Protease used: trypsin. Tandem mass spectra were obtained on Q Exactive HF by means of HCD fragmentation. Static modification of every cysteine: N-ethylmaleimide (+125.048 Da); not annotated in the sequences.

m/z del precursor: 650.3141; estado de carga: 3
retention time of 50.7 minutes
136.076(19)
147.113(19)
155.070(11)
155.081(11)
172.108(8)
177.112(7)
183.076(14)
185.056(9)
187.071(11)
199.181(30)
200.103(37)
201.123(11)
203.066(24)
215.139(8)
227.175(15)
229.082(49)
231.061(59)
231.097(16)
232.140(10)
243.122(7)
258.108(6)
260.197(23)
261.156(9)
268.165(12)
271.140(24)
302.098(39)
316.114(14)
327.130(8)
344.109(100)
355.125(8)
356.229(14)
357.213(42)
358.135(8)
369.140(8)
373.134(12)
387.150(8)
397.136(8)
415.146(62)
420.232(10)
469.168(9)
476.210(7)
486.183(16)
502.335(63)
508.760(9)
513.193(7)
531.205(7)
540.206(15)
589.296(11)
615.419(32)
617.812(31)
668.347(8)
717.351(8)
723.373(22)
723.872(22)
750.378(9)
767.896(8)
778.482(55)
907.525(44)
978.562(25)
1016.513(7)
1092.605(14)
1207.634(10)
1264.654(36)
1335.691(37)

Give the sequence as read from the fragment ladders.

Precursor neutral mass is 1947.920 Da (m/z 650.3141, charge state 3+).

y ions in order from the C-terminus, measured from water plus a proton (19.018):
y1 147.113: +128.095 = K
y2 260.197: +113.084 = L/I
y 502.335: +242.138 = a mass that would fit E + L/I, or K + N
y 615.419: +113.084 = L/I
y 778.482: +163.063 = Y
y 907.525: +129.043 = E
y 978.562: +71.037 = A
y 1092.605: +114.043 = N
y 1207.634: +115.029 = D
y 1264.654: +57.020 = G
y 1335.691: +71.037 = A
Beyond the last y ion, up to the whole peptide (MH+): 613.24 = an open gap

b ladder, read from the N-terminal end, beginning with a proton (1.007):
b 229.082: +228.075 = a mass that would fit C(+125.05), or M + P, or N + N
b 344.109: +115.027 = D
b 415.146: +71.037 = A
b 486.183: +71.037 = A

The complement of y 1335.691 lies 128.06 from b 486.183: Q

Together the steps give {228.075}DAAQAGDNAEYL{242.138}LK, with each open stretch written as its mass. L = Leu or Ile.

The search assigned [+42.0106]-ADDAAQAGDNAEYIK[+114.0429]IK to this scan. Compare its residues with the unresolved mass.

228.075 = [+42.0106]-AD (calculated 228.075)
242.138 = K[+114.0429] (calculated 242.138)
Peptide mass: 1947.917 Da (calculated).

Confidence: firm
Interpreted peaks:
  147.113 y_1 +K
  260.197 y_2 +I
  502.335 y_3 +K[+114.0429]
  615.419 y_4 +I
  778.482 y_5 +Y
  907.525 y_6 +E
  978.562 y_7 +A
  1092.605 y_8 +N
  1207.634 y_9 +D
  1264.654 y_10 +G
  1335.691 y_11 +A
  668.347 y_11^2+
  767.896 y_13^2+ +AQ
  229.082 b_2 +[+42.0106]-AD
  344.109 b_3 +D
  415.146 b_4 +A
  486.183 b_5 +A
  723.373 y_12-H2O^2+
  723.872 y_12-NH3^2+
  397.136 b_4-H2O
  316.114 a_3
  387.150 a_4
  172.108 internal AQ-CO
  187.071 internal DA
  200.103 internal AQ
  203.066 internal DD-CO
  231.061 internal DD
  258.108 internal DAA
  271.140 internal AAQ
  302.098 internal DDA
  356.229 internal IK[+114.0429]
  358.135 internal AGDN
  373.134 internal DDAA
  136.076 imm Y